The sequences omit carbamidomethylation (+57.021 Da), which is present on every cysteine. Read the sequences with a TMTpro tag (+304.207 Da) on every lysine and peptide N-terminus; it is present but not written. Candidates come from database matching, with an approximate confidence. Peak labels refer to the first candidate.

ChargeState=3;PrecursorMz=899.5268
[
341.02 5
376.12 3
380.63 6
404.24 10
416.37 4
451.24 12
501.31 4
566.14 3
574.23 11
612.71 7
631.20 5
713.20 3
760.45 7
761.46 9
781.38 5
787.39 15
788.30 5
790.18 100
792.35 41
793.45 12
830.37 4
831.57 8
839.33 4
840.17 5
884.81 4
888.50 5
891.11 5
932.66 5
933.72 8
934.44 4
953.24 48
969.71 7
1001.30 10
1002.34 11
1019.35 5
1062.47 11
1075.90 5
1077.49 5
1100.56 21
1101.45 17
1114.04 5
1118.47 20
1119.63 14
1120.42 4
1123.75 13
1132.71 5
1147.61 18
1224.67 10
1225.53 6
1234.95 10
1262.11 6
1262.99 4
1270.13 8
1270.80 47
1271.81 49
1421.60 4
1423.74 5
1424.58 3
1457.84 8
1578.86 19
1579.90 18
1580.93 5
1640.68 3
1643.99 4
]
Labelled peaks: y1 451.24 | y2 566.14 | y4 792.35 | y5 1224.67 | y5^2 612.71 | y9 1578.86 | y9^2 790.18 | y12^2 933.72 | y15^2 1062.47 | y17^2 1147.61 | b1 404.24 | b3 574.23 | b4 631.20 | b5 760.45 | b14^2 953.24 | b17^2 1123.75 | b9-H2O 1100.56 | b9 or y16^2 1118.47 | y4 isotope 793.45 | b9-H2O isotope 1101.45 | y5 isotope 1225.53 | y9 isotope 1579.90
Peptide call: VGLGEATSVPGTVKPEDK - 99%
PTMs: only the fixed ones
Calculated monoisotopic mass: 2695.5578 Da
Intensity explained: 56%
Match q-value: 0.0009
Protein: Titin (TTN, Q8WZ42)
Position in protein: 24928-24945
Residues whose order the peaks leave open: G2-L3, T7-V9, P10-V13, P15-E16

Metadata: Sampled organism(s): Homo sapiens. Proteolytic enzyme: trypsin. Fragmentation: CID; instrument: Orbitrap Fusion Lumos. MS2 resolution: low (0.5 m/z tolerance).